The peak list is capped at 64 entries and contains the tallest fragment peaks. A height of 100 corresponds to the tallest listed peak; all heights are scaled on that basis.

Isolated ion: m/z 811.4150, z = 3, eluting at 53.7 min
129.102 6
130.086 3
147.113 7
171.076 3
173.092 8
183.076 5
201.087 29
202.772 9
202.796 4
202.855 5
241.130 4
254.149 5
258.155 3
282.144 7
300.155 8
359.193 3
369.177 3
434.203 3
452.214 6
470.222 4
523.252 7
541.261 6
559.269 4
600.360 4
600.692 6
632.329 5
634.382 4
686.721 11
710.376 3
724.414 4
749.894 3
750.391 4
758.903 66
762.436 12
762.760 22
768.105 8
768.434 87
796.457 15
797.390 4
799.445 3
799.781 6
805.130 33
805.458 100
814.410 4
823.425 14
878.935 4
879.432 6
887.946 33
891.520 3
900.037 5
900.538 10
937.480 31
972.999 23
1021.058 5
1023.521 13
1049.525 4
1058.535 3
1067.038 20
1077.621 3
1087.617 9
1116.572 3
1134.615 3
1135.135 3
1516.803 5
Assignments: y1+ +K = 147.113 | y6+ = 634.382 | y13++ = 710.376 | y14+ +P = 1516.803 | y14++ = 758.903 | y15++ +E = 823.425 | y16++ +E = 887.946 | y17++ +V = 937.480 | y18++ +A = 972.999 | y19++ +T = 1023.521 | y20++ +S = 1067.038 | y21++ +V = 1116.572 | b2+ +EA = 201.087 | b3+ +V = 300.155 | b6+ +STA = 559.269 | y1-H2O+ = 129.102 | y1-NH3+ = 130.086 | y14-H2O++ = 749.894 | y14-NH3++ = 750.391 | y16-H2O++ = 878.935 | y16-NH3++ = 879.432 | b2-H2O+ = 183.076 | b3-H2O+ = 282.144 | b4-H2O+ = 369.177 | b5-H2O+ = 470.222 | b6-H2O+ = 541.261 | a2+ = 173.092 | internal AVST = 359.193
Best hit: EAVSTAVEEPPTTQRSDSLSTVK
Assignment confidence: confident
Could also be: nothing close
PTMs: none; Elemental formula: C101H170N28O41; Explained intensity: 43%; Bonds covered: 11 of 22; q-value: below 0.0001; Protein match: Ankyrin-2 (Ank2, Q8C8R3); Precursor neutral mass: 2431.223 Da

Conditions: Taxonomy: Mus musculus. Sample details: strain: C57BL/10J; extract: SDS lysate, MED FASP LysC and trypsin digest. Digestion enzyme: trypsin. The instrument was Q Exactive HF, and the fragmentation method was HCD.